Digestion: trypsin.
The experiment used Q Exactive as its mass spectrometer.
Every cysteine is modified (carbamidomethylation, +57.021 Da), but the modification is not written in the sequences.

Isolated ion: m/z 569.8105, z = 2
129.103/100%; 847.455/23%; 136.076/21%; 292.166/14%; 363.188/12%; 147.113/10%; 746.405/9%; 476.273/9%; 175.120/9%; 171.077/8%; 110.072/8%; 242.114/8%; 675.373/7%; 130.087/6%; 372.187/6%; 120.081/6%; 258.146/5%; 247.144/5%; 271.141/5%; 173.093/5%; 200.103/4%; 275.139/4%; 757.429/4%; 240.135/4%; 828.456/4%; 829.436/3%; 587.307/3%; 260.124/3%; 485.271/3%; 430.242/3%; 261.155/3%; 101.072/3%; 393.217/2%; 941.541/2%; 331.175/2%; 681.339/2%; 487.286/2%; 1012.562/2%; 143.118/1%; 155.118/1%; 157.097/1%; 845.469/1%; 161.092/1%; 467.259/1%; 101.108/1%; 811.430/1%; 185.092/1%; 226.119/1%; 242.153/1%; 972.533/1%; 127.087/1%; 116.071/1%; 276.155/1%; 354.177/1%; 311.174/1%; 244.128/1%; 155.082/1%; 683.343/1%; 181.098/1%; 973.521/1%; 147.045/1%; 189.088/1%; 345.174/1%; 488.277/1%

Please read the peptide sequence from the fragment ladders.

The neutral mass of the precursor (m/z 569.8105, 2+) is 1137.606 Da.

From a start of water plus a proton (19.018), the y ions read from the C-terminal end:
y1 147.113: +128.095 = K
y2 276.155: +129.042 = E
y3 363.188: +87.033 = S
y4 476.273: +113.085 = L/I
y6 675.373: +199.100 = perhaps A + Q (order unknown)
y7 746.405: +71.032 = A
y8 847.455: +101.050 = T
The last y ion falls 291.16 short of MH+, which corresponds to perhaps K + Y (order unknown)

b series read N-terminus first; origin at a proton (1.007):
b2 292.166: +291.159 = perhaps K + Y (order unknown)
b3 393.217: +101.051 = T

Sequence with mass gaps: (291.159 Da)TA(199.100 Da)LSEK. Read L as L or I.

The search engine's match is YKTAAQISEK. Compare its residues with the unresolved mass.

- YK: calculated 291.158, observed 291.159
- AQ: calculated 199.096, observed 199.100
Total: 1137.603 Da calculated, 1137.606 Da from the precursor.

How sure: confident
Fragment ions: 101.07 -> imm. Q, 101.11 -> imm. K, 129.10 -> y1-H2O, 130.09 -> y1-NH3, 136.08 -> imm. Y, 147.11 -> y1, 226.12 -> TAA-H2O internal, 244.13 -> TAA internal, 258.15 -> y2-H2O, 271.14 -> AAQ internal, 275.14 -> b2-NH3, 276.16 -> y2, 292.17 -> b2, 345.17 -> y3-H2O, 363.19 -> y3, 372.19 -> TAAQ internal, 393.22 -> b3, 476.27 -> y4, 488.28 -> y9(2+), 587.31 -> y5-NH3, 675.37 -> y6, 746.41 -> y7, 829.44 -> y8-H2O, 847.46 -> y8